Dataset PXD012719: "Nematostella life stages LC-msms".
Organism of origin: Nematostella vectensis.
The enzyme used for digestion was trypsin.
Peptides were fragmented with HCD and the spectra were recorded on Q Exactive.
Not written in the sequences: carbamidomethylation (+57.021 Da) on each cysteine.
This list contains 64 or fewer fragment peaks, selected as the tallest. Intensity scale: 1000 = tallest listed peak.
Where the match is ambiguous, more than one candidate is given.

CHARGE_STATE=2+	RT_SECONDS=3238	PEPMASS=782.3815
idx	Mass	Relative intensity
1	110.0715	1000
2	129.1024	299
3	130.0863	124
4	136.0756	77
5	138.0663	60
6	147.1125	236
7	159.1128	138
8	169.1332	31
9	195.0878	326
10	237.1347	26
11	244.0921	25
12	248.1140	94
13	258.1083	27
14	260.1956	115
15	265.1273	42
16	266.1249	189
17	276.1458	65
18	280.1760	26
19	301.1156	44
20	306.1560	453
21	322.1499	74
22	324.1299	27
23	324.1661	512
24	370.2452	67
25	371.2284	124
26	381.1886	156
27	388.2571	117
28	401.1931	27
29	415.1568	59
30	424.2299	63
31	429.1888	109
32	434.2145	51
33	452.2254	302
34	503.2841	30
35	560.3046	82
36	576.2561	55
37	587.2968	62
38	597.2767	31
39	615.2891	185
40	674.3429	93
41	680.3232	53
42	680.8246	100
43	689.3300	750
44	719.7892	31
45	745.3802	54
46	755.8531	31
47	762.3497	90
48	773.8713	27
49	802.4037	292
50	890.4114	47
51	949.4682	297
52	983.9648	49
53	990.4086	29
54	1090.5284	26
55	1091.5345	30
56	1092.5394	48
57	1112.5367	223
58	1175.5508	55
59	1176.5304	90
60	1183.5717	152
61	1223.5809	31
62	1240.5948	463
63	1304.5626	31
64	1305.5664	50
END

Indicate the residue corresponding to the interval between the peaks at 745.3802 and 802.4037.
Peak-to-peak difference 57.0235; matches glycine (G), residue mass 57.0215.

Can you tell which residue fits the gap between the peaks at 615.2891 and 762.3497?
The spacing of 147.0606 matches phenylalanine (F), whose residue mass is 147.0684.

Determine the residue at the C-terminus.
Lysine (K)

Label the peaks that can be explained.
110.07 is immonium H, 129.10 is y1-H2O, 130.09 is y1-NH3, 136.08 is immonium Y, 147.11 is y1, 159.11 is a2, 195.09 is internal HG, 237.13 is internal VH, 244.09 is internal DQ, 260.20 is y2, 266.12 is internal HGA, 301.12 is internal GDQ, 306.16 is b3-H2O, 324.17 is b3, 370.25 is y3-H2O, 371.23 is y3-NH3, 381.19 is b4, 388.26 is y3, 401.19 is b8-H2O++, 415.16 is internal NGDQ, 424.23 is a5, 429.19 is internal HGAY, 434.21 is b5-H2O, 452.23 is b5, 503.28 is y4, 560.30 is y5, 587.30 is a6, 597.28 is b6-H2O, 615.29 is b6, 674.34 is y6, 680.32 is y13-H2O++, 680.82 is y13-NH3++, 689.33 is y13++, 745.38 is y7, 762.35 is b7, 773.87 is precursor-NH3++, 802.40 is y8, 890.41 is b9, 949.47 is y9, 1112.54 is y10, 1183.57 is y11, 1223.58 is y12-NH3, 1240.59 is y12, 1304.56 is b13

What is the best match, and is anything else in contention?
SVHGAYFGANGDQLK (confidence 99%)